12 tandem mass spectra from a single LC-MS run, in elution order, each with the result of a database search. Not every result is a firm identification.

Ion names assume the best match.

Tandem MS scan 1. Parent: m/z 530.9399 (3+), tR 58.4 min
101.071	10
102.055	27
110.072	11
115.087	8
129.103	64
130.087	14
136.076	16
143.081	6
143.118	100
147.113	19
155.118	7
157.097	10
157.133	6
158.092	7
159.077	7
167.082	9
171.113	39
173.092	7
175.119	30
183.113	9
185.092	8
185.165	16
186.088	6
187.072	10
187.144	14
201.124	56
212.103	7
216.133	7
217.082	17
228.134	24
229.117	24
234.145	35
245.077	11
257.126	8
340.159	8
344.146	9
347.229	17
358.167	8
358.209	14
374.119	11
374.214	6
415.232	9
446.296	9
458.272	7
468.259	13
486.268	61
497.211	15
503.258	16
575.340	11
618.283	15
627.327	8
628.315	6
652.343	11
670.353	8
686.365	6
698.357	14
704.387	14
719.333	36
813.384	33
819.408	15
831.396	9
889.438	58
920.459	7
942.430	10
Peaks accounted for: 129.103 y1-H2O, 486.268 b6, 234.145 y2, 102.055 immonium E, 147.113 y1, 347.229 y3, 819.408 y7, 130.087 y1-NH3, 358.209 b4, 704.387 y6, 468.259 b6-H2O, 652.343 b8-H2O, 575.340 y5, 374.119 int(DEE), 446.296 y4, 415.232 b5, 670.353 b8, 257.126 int(AGGA), 216.133 y2-H2O, 920.459 y8, 458.272 a6, 186.088 int(AGG), 686.365 y6-H2O
Best candidate: KTAGGAPSTDEEVLSK picked at isotope +1
Estimated probability: 99%

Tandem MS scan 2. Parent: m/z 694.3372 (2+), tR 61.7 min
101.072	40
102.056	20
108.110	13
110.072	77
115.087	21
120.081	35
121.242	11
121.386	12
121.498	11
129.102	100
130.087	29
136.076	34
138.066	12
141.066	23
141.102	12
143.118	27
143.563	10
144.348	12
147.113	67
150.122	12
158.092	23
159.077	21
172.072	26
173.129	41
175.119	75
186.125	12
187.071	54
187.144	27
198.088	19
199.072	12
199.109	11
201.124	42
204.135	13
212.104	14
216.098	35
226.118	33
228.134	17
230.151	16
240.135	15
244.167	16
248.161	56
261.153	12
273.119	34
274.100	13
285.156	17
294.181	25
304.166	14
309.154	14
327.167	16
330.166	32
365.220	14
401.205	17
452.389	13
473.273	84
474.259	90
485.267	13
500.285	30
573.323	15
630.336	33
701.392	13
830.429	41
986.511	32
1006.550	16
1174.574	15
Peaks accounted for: 129.102 y1-H2O, 474.259 y4, 147.113 y1, 248.161 y2, 187.071 b2, 830.429 y7, 101.072 immonium Q, 273.119 int(SQG), 986.511 y9, 130.087 y1-NH3, 159.077 a2, 102.056 immonium E, 285.156 int(QGV), 230.151 y2-H2O, 573.323 y5, 274.100 b3, 701.392 y6
Best candidate: ADSQGVEQVPQ(+0.98)TK
Estimated probability: 95%

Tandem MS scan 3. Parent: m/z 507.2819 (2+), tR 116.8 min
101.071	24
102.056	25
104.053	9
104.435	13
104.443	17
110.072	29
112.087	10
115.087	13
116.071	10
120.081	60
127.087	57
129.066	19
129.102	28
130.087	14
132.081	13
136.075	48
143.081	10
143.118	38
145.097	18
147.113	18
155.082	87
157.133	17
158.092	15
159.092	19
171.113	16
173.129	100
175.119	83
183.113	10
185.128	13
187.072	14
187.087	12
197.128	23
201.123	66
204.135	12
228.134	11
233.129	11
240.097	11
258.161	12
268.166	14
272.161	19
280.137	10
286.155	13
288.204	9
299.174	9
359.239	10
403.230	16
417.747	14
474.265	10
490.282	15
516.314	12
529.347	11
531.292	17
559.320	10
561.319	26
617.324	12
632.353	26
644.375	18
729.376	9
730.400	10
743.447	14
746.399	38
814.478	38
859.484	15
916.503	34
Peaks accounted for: 155.082 b2, 175.119 y1, 127.087 a2, 746.399 y7, 916.503 y9, 632.353 y6, 561.319 y5, 490.282 y4, 859.484 y8, 158.092 y1-NH3, 268.166 b3, 359.239 y3, 112.087 immonium R-NH3, 104.053 immonium M, 299.174 int(LNA), 729.376 y7-NH3
Best candidate: PGLNAAMLAR
Estimated probability: 99%

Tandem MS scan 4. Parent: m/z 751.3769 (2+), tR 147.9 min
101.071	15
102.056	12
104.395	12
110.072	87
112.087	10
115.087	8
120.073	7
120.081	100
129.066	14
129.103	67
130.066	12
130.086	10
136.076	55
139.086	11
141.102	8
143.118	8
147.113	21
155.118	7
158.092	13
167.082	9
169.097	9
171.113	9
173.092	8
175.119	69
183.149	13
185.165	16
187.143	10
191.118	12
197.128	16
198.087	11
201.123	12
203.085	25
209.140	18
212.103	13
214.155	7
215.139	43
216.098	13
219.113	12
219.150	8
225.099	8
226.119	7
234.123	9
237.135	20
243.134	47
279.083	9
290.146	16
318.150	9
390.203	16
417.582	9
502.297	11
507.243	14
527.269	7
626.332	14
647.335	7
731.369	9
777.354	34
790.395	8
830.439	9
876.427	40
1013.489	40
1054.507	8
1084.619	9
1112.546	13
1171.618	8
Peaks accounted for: 120.081 immonium F, 110.072 immonium H, 175.119 y1, 243.134 b2, 215.139 a2, 876.427 y7, 1013.489 y8, 777.354 y6, 237.135 int(VH), 209.140 int(VH-CO), 290.146 y2, 390.203 b3, 507.243 y8(2+), 626.332 b5, 1112.546 y9, 158.092 y1-NH3, 102.056 a1, 112.087 immonium R-NH3
Best candidate: ELFVHVC(+57.02)ALE(+14.02)DR
Estimated probability: 85%

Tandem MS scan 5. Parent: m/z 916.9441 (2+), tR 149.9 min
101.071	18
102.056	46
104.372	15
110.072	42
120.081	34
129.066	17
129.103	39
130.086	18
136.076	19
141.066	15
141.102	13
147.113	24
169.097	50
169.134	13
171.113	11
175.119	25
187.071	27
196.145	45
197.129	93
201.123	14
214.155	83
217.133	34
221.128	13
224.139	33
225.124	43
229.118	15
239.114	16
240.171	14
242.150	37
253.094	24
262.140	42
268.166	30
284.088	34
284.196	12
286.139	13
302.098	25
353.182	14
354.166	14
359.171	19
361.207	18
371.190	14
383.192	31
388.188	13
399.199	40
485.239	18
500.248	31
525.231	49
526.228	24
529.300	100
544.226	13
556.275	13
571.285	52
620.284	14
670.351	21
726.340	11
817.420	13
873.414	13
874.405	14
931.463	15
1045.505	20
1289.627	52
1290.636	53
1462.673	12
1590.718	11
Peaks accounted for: 214.155 a2, 1290.636 y11 isotope, 1289.627 y11, 571.285 y5, 525.231 b5-H2O, 102.056 immonium E, 225.124 b2-NH3, 262.140 y2, 110.072 immonium H, 399.199 y3, 129.103 y1-H2O, 242.150 b2, 284.088 int(EGD-H2O), 120.081 immonium F, 224.139 b2-H2O, 500.248 y4, 187.071 int(EG), 302.098 int(EGD), 147.113 y1, 253.094 int(HD), 670.351 y6, 1045.505 y9, 359.171 int(PFN), 101.071 a1, 130.086 y1-NH3, 239.114 int(TH), 931.463 y8, 620.284 int(PFNNF), 354.166 b3-NH3, 371.190 b3, 353.182 b3-H2O, 817.420 y7, 171.113 int(VA), 1590.718 y14
Best candidate: QLEGDPFNNFVATHDK picked at isotope +1
Estimated probability: 90%

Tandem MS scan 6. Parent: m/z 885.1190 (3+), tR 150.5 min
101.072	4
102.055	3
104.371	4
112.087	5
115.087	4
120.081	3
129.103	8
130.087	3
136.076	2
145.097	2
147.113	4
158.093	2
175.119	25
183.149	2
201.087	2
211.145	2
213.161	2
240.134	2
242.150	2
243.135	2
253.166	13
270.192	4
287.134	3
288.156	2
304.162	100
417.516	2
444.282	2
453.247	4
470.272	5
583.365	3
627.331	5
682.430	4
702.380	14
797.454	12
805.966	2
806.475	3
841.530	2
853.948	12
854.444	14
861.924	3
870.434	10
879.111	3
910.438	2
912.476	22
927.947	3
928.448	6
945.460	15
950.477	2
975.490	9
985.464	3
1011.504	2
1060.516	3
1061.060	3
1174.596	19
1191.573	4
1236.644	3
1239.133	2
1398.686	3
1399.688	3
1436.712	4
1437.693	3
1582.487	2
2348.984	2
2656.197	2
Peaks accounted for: 304.162 y2, 175.119 y1, 912.476 b8, 1174.596 b22(2+), 945.460 y9, 702.380 y6, 854.444 b15(2+) isotope, 253.166 b2-NH3, 797.454 b7, 853.948 b15(2+), 870.434 y16(2+), 975.490 b18(2+), 928.448 y9-NH3, 112.087 immonium R-NH3, 627.331 b11(2+), 470.272 b4, 101.072 immonium Q, 453.247 b4-NH3, 1191.573 y22(2+), 682.430 b6, 270.192 b2, 985.464 y18(2+), 1399.688 y13 isotope, 1236.644 b11-NH3, 927.947 y17(2+), 102.055 immonium E, 583.365 b5, 861.924 y16-NH3(2+), 1398.686 y13, 287.134 y2-NH3, 1239.133 b23(2+), 213.161 int(LV), 243.135 int(EL), 158.093 y1-NH3, 242.150 int(LQ), 183.149 int(PL-CO), 211.145 int(PL), 201.087 int(AE)
Best candidate: LRAELVDDQGRPLQDGADAVIDER picked at isotope +2
Estimated probability: 90%

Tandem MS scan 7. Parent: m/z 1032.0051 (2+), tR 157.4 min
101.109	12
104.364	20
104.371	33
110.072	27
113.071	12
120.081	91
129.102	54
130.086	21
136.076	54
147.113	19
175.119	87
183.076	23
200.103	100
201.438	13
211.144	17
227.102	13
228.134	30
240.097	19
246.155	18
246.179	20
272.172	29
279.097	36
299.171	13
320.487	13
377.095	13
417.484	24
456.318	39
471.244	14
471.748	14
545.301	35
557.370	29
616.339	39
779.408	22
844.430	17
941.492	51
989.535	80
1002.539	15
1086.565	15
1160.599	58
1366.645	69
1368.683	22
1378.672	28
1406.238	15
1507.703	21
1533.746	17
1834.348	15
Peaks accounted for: 200.103 b2, 175.119 y1, 989.535 y9, 1160.599 y11, 136.076 immonium Y, 616.339 y6, 545.301 y5, 228.134 int(QV), 1378.672 y13, 183.076 b2-NH3, 779.408 y7, 1507.703 y14, 246.155 y2, 211.144 int(PL), 1086.565 y10-NH3, 299.171 b3
Best candidate: AQVQQESMGNPLYAGELAR picked at isotope +1
Estimated probability: 98%

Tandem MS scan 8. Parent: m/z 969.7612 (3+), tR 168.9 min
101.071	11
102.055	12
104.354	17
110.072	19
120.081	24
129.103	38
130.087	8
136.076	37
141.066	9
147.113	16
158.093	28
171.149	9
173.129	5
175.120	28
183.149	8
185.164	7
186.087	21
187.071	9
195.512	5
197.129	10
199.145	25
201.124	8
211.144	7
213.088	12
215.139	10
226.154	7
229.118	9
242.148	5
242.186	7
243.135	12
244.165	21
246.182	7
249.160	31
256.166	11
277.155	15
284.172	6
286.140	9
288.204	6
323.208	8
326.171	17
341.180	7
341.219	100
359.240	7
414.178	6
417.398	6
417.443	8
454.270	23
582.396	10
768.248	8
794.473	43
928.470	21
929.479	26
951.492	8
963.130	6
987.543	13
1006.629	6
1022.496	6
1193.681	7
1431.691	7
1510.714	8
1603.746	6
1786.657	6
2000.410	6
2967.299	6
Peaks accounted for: 341.219 y3, 794.473 y7, 129.103 y1-H2O, 158.093 a2, 120.081 immonium F, 186.087 b2, 244.165 y2, 326.171 int(LPD), 147.113 y1, 102.055 immonium E, 582.396 y5, 286.140 int(GEV), 323.208 y3-H2O, 130.087 y1-NH3, 226.154 y2-H2O, 414.178 b4, 1006.629 y9
Best candidate: NANNDSDAFDDSM(+15.99)DGEGEVLPDLKPPK picked at isotope +1
Estimated probability: 85%

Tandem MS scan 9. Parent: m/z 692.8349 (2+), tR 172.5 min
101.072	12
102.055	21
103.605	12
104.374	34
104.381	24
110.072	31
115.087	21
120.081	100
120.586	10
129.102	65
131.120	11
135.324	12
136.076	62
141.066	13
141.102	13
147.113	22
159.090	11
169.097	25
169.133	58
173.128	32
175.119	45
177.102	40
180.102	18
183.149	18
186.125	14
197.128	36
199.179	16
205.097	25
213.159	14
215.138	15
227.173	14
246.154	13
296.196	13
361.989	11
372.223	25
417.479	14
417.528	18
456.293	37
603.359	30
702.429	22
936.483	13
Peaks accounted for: 120.081 immonium F, 175.119 y1, 177.102 a2, 456.293 y4, 603.359 y5, 205.097 b2, 702.429 y6, 246.154 y2
Best candidate: GFDGASM(+15.99)VFPIAR picked at isotope +1
Estimated probability: 90%

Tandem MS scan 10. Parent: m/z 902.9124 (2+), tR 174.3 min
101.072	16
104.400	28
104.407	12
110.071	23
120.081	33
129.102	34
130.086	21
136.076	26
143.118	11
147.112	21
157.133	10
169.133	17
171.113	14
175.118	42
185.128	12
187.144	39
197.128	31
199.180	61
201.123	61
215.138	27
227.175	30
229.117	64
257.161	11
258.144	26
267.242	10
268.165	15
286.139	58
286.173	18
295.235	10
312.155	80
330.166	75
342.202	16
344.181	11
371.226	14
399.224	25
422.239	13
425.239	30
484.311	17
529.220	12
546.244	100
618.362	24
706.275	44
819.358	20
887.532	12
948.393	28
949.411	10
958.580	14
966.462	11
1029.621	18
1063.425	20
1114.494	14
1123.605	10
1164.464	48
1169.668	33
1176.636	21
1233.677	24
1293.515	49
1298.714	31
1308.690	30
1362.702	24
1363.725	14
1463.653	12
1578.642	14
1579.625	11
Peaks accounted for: 546.244 y4, 199.180 a2, 286.139 int(LDG), 1293.515 y10, 1164.464 y9, 706.275 y5, 175.118 y1, 227.175 b2, 948.393 y7, 399.224 b4, 819.358 y6, 1063.425 y8, 342.202 b3, 371.226 a4, 1578.642 y13, 529.220 y4-NH3, 344.181 int(LQ(+0.98)T)
Best candidate: LLDGLQ(+0.98)TDELC(+57.02)PC(+57.02)NR
Estimated probability: 99%

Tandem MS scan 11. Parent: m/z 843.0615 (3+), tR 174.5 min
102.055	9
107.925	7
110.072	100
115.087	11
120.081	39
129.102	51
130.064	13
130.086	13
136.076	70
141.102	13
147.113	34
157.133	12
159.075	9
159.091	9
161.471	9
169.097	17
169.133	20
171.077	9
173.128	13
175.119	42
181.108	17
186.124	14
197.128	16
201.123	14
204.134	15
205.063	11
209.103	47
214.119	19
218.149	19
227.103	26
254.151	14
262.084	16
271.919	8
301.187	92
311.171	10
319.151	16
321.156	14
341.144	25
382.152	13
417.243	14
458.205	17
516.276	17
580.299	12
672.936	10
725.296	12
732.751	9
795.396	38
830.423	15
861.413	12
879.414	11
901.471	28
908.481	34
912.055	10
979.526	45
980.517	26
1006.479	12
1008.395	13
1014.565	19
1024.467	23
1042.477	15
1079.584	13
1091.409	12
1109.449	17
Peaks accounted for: 110.072 immonium H, 136.076 immonium Y, 979.526 y8, 175.119 y1, 120.081 immonium F, 795.396 y6, 908.481 y7, 341.144 int(PEN), 1109.449 b9, 321.156 y2-NH3, 1008.395 b8, 382.152 b3, 725.296 b12(2+), 580.299 y4, 102.055 immonium E, 159.091 immonium W
Best candidate: FD(-18.01)HWHSTDTPENVALSQEIYR
Estimated probability: 30%
Could also be: FDHWHSTD(-18.01)TPENVALSQEIYR (5%)
These differ only in where the modification sits.

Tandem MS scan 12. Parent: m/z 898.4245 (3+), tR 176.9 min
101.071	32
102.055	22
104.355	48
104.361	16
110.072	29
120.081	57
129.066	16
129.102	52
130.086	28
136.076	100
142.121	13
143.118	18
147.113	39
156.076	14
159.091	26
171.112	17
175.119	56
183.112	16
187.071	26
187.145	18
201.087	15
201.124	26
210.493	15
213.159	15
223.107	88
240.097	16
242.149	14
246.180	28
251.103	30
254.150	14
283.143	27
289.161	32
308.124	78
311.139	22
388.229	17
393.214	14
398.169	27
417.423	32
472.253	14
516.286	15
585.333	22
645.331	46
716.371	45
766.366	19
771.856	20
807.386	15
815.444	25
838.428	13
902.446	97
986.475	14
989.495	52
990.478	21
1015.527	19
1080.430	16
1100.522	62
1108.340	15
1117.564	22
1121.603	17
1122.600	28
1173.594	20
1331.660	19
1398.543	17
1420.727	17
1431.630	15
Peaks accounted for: 902.446 b8, 1100.522 y10-NH3, 120.081 b2-NH3(2+), 175.119 y1, 989.495 y9, 645.331 y5, 716.371 b6, 289.161 y2, 101.071 immonium Q, 815.444 y7, 102.055 immonium E, 585.333 b5, 1117.564 y10, 1173.594 b11, 1015.527 b9, 1331.660 b13, 388.229 y3, 1431.630 y13-NH3, 516.286 y4, 472.253 b4
Best candidate: RVTDIMGEISAASDEQSSGIEQVNR picked at isotope +1
Estimated probability: 75%
Could also be: RVTDIMGEISAASDEQ(+0.98)SSGIEQVNR (10%)
Either deamidation, or the instrument picked a heavier isotope.

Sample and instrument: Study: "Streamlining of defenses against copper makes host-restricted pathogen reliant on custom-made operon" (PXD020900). Sample origin: Bordetella bronchiseptica. The study examines how Bordetella species cope with copper excess. Bacteria grown in Stainer-Scholte medium with or without 2 mM CuSO4 were analysed by shotgun proteomics of soluble and insoluble fractions to find copper-induced proteins. Experimental condition: material: cells; medium: Stainer-Scholte medium. Proteins were cut into peptides with trypsin. MS instrument: Q Exactive.